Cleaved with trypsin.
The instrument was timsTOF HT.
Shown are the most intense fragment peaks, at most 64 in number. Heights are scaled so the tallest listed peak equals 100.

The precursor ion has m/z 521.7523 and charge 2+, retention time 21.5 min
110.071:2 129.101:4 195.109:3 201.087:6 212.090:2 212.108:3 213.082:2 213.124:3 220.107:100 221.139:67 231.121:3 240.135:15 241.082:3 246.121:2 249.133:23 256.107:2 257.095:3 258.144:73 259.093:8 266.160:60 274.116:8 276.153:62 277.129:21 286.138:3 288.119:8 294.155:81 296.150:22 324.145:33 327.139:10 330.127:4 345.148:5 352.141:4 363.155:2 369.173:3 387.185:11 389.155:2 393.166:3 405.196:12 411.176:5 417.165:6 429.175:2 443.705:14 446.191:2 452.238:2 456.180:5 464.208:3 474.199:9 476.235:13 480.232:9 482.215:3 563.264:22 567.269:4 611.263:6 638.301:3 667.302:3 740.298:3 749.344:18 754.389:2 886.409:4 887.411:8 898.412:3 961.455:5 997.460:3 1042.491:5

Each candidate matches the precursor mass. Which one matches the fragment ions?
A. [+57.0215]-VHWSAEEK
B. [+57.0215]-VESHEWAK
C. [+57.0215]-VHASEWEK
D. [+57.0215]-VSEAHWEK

Answer: A
Matches (b and y ions) = 11 for A, 3 for B, 5 for C and 3 for D.

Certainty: high, 85%
Ions assigned:
- imm H, 110.07
- a1, 129.10
- int. AE, 201.09
- int. EE-H2O, 241.08
- int. WS-CO, 246.12
- int. WS-H2O, 256.11
- y2-H2O, 258.14
- int. EE, 259.09
- a2, 266.16
- int. WS, 274.12
- y2, 276.15
- int. SAE, 288.12
- b2, 294.16
- int. HW-CO, 296.15
- int. HW, 324.15
- int. AEE, 330.13
- y3-H2O, 387.19
- int. HWS-H2O, 393.17
- y3, 405.20
- int. HWS, 411.18
- y7++, 443.71
- a3, 452.24
- int. WSAE, 474.20
- y4, 476.24
- b3, 480.23
- int. HWSA, 482.22
- y5, 563.26
- b4, 567.27
- b5, 638.30
- y6, 749.34
- y7, 886.41
- precursor, 1042.49